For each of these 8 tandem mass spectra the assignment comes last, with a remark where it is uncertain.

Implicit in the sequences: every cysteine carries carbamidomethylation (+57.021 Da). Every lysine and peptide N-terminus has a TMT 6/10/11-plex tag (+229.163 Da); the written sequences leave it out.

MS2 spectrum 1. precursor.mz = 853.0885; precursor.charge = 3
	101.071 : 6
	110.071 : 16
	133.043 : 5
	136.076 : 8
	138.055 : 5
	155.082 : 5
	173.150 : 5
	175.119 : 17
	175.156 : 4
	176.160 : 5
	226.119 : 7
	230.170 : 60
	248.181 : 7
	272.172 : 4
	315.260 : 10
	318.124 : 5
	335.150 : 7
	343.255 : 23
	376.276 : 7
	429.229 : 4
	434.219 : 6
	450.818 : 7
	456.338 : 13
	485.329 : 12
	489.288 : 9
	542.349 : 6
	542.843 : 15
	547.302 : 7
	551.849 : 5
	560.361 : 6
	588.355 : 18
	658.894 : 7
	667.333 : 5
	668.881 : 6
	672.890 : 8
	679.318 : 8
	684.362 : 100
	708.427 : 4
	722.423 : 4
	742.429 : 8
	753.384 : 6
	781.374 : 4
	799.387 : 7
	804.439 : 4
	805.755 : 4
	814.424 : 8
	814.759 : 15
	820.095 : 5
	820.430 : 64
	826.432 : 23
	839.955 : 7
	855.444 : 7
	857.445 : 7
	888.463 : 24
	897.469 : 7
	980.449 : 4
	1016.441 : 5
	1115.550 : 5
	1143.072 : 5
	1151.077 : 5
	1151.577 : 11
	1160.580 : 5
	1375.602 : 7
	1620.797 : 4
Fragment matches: 175.119 y1+, 335.150 y2+, 434.219 y3+, 547.302 y4+, 684.362 y5+, 799.387 y6+, 1016.441 y8+, 343.255 b1+, 456.338 b2+, 450.818 b4++, 318.124 y2-NH3+, 667.333 y5-NH3+, 485.329 b5-H2O++, 542.349 b6-H2O++, 542.843 b6-NH3++, 672.890 b8-H3PO4++, 722.423 b9-H3PO4++, 888.463 b12-H3PO4++, 315.260 a1+, 820.430 precursor-H3PO4+++, 110.071 immonium H, 133.043 immonium C(cam), 230.170 intact tag
Proposed peptides: {"LISKSNT[Phospho]CVGCN[Deamidated]HLVCR": "strong"}
Modifications: phosphorylation on T7 and deamidation on N12 | Precursor error: +0.7 ppm | Bond coverage: 10 of 16 | Taxon: Rattus norvegicus

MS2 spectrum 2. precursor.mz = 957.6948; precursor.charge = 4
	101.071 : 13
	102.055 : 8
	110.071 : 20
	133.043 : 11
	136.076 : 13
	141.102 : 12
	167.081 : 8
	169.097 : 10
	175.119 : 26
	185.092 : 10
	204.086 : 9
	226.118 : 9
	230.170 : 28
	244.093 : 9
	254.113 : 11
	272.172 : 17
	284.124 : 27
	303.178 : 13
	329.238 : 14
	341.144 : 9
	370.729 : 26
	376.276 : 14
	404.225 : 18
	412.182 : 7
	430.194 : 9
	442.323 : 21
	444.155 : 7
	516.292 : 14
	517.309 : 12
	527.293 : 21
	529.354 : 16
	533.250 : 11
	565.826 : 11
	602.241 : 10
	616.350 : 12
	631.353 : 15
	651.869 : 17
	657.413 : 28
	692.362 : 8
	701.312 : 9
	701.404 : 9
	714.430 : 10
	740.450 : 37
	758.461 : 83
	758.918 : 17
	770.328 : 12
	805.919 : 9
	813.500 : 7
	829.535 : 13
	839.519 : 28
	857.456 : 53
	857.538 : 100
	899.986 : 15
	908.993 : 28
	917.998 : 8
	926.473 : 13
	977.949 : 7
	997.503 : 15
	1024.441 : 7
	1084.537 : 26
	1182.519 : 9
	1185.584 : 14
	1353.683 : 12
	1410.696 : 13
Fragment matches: 175.119 y1+, 303.178 y2+, 404.225 y3+, 517.309 y4+, 631.353 y5+, 1024.441 y8+, 1182.519 y10+, 329.238 b1+, 442.323 b2+, 529.354 b3+, 657.413 b4+, 758.461 b5+, 926.473 y8-H3PO4+, 997.503 y9-H3PO4+, 1084.537 y10-H3PO4+, 1185.584 y11-H3PO4+, 1353.683 y13-H3PO4+, 1410.696 y14-H3PO4+, 977.949 y19-H3PO4++, 740.450 b5-H2O+, 839.519 b6-H2O+, 141.102 int. PA-CO, 167.081 int. PS-H2O, 169.097 int. PA, 185.092 int. PS, 226.118 int. GPA, 244.093 int. EN, 284.124 int. PAD, 341.144 int. PEN, 430.194 int. PSSGT, 444.155 int. PADC, 101.071 immonium Q, 102.055 immonium E, 133.043 immonium C(cam), 230.170 intact tag
Proposed peptides: {"VLSQTVPSSGTN[Deamidated]GVSMPADCTGPATSAS[Phospho]PENLTQR": "moderate", "VLSQTVPSSGTNGVSMPADCTGPATSAS[Phospho]PENLTQR picked at isotope +1": "very weak"}
The extra dalton could be deamidation or an isotope peak.

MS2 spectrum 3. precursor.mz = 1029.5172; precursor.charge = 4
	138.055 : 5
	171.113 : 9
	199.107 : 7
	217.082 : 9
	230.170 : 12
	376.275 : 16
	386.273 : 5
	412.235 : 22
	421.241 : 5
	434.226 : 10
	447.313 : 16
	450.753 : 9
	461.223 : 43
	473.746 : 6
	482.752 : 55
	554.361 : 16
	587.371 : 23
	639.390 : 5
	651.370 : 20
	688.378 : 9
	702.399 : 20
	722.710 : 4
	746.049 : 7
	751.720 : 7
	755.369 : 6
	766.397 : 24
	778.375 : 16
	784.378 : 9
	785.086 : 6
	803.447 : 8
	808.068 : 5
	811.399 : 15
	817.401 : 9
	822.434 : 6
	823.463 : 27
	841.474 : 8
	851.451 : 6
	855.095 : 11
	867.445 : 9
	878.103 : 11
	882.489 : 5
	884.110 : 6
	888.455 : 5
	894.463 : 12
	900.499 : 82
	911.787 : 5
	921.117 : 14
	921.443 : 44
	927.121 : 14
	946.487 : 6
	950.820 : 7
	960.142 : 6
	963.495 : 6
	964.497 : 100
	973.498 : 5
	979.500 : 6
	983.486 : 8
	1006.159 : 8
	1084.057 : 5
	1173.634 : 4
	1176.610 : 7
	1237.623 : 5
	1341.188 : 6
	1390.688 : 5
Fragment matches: 376.275 y1+, 447.313 y2+, 651.370 y4+, 766.397 y5+, 867.445 y6+, 434.226 y6++, 964.497 y7+, 482.752 y7++, 1237.623 y10+, 386.273 b1+, 921.443 b6+, 461.223 b6++, 688.378 b8++, 755.369 b17+++, 784.378 b18+++, 817.401 b19+++, 855.095 b20+++, 884.110 b21+++, 927.121 b22+++, 960.142 b23+++, 587.371 y4-CH4SO+, 702.399 y5-CH4SO+, 803.447 y6-CH4SO+, 900.499 y7-CH4SO+, 946.487 y7-H2O+, 450.753 y7-CH4SO++, 473.746 y7-H2O++, 1173.634 y10-CH4SO+, 554.361 b3-H3PO4+, 823.463 b6-H3PO4+, 412.235 b6-H3PO4++, 639.390 b8-H3PO4++, 1176.610 b19-H3PO4++, 1341.188 b22-H3PO4++, 171.113 int. PT-CO, 199.107 int. PT, 217.082 int. SE, 230.170 intact tag
Proposed peptides: {"RVS[Phospho]GPDPKPGSNCSSAQSVLSEVSSVPTN[Deamidated]GM[Oxidation]AK": "strong"}
Modifications: phosphorylation on S3, deamidation on N29 and oxidation on M31 | Precursor error: +1.9 ppm | Bond coverage: 16 of 32 | Taxon: Rattus norvegicus

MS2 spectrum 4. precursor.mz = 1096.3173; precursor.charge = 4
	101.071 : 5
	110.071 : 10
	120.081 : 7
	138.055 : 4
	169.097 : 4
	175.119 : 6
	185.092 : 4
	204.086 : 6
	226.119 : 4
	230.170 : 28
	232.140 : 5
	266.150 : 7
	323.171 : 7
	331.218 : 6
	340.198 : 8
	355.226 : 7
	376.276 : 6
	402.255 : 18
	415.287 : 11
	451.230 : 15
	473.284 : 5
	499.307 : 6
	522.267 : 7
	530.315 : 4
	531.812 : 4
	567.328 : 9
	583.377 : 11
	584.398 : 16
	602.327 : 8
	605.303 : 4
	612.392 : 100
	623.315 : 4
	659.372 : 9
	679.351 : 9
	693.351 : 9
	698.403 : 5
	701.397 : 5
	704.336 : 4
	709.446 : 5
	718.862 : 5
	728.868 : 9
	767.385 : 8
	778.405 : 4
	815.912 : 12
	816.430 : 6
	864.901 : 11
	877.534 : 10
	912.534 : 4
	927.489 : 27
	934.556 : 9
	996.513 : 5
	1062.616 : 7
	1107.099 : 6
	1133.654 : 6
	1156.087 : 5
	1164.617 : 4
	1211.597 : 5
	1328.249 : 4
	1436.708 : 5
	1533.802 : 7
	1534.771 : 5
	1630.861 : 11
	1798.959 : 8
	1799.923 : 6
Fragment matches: 175.119 y1+, 232.140 y2+, 473.284 y4+, 602.327 y5+, 701.397 y6+, 927.489 y8+, 864.901 y15++, 1156.087 y19++, 331.218 b1+, 402.255 b2+, 499.307 b3+, 612.392 b4+, 709.446 b5+, 877.534 b7+, 934.556 b8+, 1062.616 b9+, 1133.654 b10+, 996.513 y9-H3PO4+, 1211.597 y11-H3PO4+, 1436.708 y13-H3PO4+, 718.862 y13-H3PO4++, 767.385 y14-H3PO4++, 815.912 y15-H3PO4++, 1107.099 y19-H3PO4++, 584.398 a4+, 169.097 int. AP, 226.119 int. PQ, 266.150 int. PPA, 323.171 int. PPQ, 415.287 int. GK, 451.230 int. PPAGQ, 522.267 int. PPAGQA, 583.377 int. GKPA, 101.071 immonium Q, 120.081 immonium F, 230.170 intact tag
Proposed peptides: {"TAPLPPAGQATTFQMTLNGKPAPPPQSQS[Phospho]PEVEQLGR picked at isotope +2": "moderate", "TAPLPPAGQATTFQMTLN[Deamidated]GKPAPPPQS[Phospho]QSPEVEQLGR picked at isotope +1": "very weak"}
Taxon: Rattus norvegicus

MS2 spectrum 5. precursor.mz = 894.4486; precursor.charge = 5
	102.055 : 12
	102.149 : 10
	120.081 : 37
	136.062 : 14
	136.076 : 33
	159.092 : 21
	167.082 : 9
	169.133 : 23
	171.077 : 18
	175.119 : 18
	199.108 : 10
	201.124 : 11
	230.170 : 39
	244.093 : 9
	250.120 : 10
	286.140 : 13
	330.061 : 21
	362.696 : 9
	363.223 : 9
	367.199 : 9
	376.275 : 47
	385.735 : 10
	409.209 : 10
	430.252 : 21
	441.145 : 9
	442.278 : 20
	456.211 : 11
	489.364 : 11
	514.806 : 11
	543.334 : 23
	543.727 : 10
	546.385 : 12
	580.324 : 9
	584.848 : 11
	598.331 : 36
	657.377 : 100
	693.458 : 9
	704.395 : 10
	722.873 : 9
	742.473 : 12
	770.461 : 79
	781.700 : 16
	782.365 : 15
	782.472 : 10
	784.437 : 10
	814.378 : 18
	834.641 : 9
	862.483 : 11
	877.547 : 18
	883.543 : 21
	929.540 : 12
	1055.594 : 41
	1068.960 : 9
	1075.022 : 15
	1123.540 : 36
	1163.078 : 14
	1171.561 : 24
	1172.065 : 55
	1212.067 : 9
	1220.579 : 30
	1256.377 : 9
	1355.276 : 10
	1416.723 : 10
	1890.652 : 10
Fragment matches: 175.119 y1+, 598.331 y5+, 430.252 b2+, 543.334 b3+, 657.377 b4+, 770.461 b5+, 883.543 b6+, 1055.594 b8+, 580.324 y5-H2O+, 1171.561 y21-H3PO4++, 286.140 int. IGD, 409.209 int. PPVD, 102.055 immonium E, 159.092 immonium W, 230.170 intact tag, 1172.065 y21-H3PO4++ isotope
Proposed peptides: {"EALNIIGDISTSTVSTPVPPPVDDTWLQNTSSHS[Phospho]PTPQR picked at isotope +1": "weak", "EALNIIGDISTSTVSTPVPPPVDDTWLQNTS[Phospho]SHSPTPQR picked at isotope +1": "very weak", "EALNIIGDISTSTVSTPVPPPVDDTWLQNTSS[Phospho]HSPTPQR picked at isotope +1": "very weak", "EALNIIGDISTSTVSTPVPPPVDDTWLQNT[Phospho]SSHSPTPQR picked at isotope +1": "very weak"}
Localization is not certain.
Taxon: Rattus norvegicus

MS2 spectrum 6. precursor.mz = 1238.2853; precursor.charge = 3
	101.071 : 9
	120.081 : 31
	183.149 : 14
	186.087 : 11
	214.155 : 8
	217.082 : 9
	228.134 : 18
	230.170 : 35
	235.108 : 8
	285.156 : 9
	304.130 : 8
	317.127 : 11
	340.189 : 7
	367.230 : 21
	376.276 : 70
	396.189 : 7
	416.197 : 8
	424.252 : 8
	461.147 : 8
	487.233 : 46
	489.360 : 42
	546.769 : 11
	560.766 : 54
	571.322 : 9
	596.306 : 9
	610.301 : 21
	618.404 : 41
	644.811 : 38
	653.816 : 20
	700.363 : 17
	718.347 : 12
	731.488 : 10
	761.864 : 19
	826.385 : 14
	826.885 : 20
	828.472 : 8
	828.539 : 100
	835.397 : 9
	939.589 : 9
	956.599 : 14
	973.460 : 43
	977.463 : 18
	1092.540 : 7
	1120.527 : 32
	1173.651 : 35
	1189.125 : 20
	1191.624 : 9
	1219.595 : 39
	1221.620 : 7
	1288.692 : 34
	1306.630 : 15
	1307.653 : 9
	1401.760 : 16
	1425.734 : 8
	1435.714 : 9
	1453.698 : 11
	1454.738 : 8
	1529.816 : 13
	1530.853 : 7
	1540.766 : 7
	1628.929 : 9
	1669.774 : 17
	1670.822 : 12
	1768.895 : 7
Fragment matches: 376.276 y1+, 489.360 y2+, 618.404 y3+, 731.488 y4+, 828.539 y5+, 956.599 y6+, 1173.651 y8+, 1401.760 y10+, 1529.816 y11+, 367.230 b1+, 424.252 b2+, 571.322 b3+, 700.363 b4+, 973.460 b7+, 487.233 b7++, 1120.527 b8+, 560.766 b8++, 1219.595 b9+, 610.301 b9++, 1306.630 b10+, 653.816 b10++, 1453.698 b11+, 1669.774 b13+, 835.397 b13++, 977.463 b16++, 644.811 b10-H2O++, 718.347 b11-H2O++, 761.864 b12-H2O++, 826.385 b13-H2O++, 1092.540 a8+, 186.087 int. QG, 217.082 int. SE, 228.134 int. VQ, 235.108 int. SF, 285.156 int. VQG, 317.127 int. QGM, 340.189 int. PIE, 416.197 int. VQGM, 461.147 int. N[Deamidated]GCQ, 101.071 immonium Q, 120.081 immonium F, 230.170 intact tag, 826.885 b13-H2O++ isotope
Proposed peptides: {"HGFETGDFVSFSEVQGMVQLN[Deamidated]GCQPIEIK": "strong"}
Modifications: deamidation on N21 | Precursor error: +0.6 ppm | Bond coverage: 20 of 28 | Taxon: Rattus norvegicus

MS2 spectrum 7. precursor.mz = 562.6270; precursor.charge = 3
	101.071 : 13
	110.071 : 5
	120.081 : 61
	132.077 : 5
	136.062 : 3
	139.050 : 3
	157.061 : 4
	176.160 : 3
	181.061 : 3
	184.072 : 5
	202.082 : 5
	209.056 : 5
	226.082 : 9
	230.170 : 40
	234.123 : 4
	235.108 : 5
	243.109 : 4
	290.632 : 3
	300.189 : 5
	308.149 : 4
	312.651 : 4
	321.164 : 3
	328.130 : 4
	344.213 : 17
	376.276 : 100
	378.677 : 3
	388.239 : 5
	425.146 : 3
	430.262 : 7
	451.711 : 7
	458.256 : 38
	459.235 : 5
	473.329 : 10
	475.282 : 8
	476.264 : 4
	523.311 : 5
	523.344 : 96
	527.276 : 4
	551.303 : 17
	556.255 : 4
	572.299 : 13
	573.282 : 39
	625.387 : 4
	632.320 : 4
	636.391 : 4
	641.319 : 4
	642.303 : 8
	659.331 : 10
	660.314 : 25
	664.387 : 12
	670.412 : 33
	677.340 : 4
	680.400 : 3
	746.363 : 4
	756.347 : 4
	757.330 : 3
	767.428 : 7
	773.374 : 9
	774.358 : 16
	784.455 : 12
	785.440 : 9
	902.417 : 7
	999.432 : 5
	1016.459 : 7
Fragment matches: 376.276 y1+, 523.344 y2+, 670.412 y3+, 784.455 y4+, 344.213 b1+, 458.256 b2+, 573.282 b3+, 660.314 b4+, 774.358 b5+, 902.417 b6+, 1016.459 b7+, 767.428 y4-NH3+, 556.255 b3-NH3+, 642.303 b4-H2O+, 756.347 b5-H2O+, 757.330 b5-NH3+, 999.432 b7-NH3+, 430.262 a2+, 632.320 a4+, 746.363 a5+, 184.072 int. SN-H2O, 202.082 int. SN, 243.109 int. NQ, 101.071 immonium Q, 120.081 immonium F, 230.170 intact tag
Proposed peptides: {"NNN[Deamidated]SNQNFFK": "moderate", "NNNSN[Deamidated]QNFFK": "very weak", "NN[Deamidated]NSNQNFFK": "very weak"}
Localization is not certain.
Taxon: Rattus norvegicus

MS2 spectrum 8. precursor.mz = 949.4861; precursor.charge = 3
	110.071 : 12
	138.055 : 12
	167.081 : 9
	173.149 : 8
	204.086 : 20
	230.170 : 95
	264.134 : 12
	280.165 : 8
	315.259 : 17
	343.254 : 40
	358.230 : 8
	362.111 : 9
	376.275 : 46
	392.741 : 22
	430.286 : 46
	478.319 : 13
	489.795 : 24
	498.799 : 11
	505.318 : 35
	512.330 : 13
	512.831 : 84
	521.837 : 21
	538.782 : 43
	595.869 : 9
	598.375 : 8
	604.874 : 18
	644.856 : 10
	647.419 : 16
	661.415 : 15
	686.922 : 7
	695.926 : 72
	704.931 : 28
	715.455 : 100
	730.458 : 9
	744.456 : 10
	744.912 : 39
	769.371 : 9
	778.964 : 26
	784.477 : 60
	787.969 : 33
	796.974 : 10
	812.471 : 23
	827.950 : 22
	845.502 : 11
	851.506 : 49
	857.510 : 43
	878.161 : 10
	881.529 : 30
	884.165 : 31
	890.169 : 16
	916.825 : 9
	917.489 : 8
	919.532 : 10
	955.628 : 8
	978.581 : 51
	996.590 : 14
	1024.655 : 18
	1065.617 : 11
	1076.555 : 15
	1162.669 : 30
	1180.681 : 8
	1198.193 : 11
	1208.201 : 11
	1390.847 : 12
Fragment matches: 376.275 y1+, 505.318 y2+, 715.455 y4+, 358.230 y4++, 1076.555 y7+, 538.782 y7++, 343.254 b1+, 430.286 b2+, 598.375 b4+, 955.628 b5+, 478.319 b5++, 784.477 y5-H3PO4+, 392.741 y5-H3PO4++, 881.529 y6-H3PO4+, 978.581 y7-H3PO4+, 489.795 y7-H3PO4++, 1065.617 y8-H3PO4+, 1162.669 y9-H3PO4+, 1024.655 b6-H3PO4+, 512.831 b6-H3PO4++, 604.874 b8-H3PO4++, 644.856 b8-H2O++, 661.415 b9-H3PO4++, 744.912 b10-H3PO4++, 315.259 a1+, 916.825 precursor-H3PO4+++, 362.111 int. PPS[Phospho], 230.170 intact tag
Proposed peptides: {"LSPAKS[Phospho]PSLS[Phospho]PSPPS[Phospho]PIEK": "strong", "LSPAKSPS[Phospho]LS[Phospho]PSPPS[Phospho]PIEK": "very weak"}
Localization is not certain.
Modifications: phosphorylation on S6, phosphorylation on S10 and phosphorylation on S15 | Precursor error: +2.6 ppm | Bond coverage: 8 of 18 | Taxon: Rattus norvegicus

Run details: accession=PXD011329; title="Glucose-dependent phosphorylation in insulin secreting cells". The sample was taken from Rattus norvegicus. The protein sample was treated with trypsin for digestion. Instrument for these spectra: LTQ Orbitrap Elite.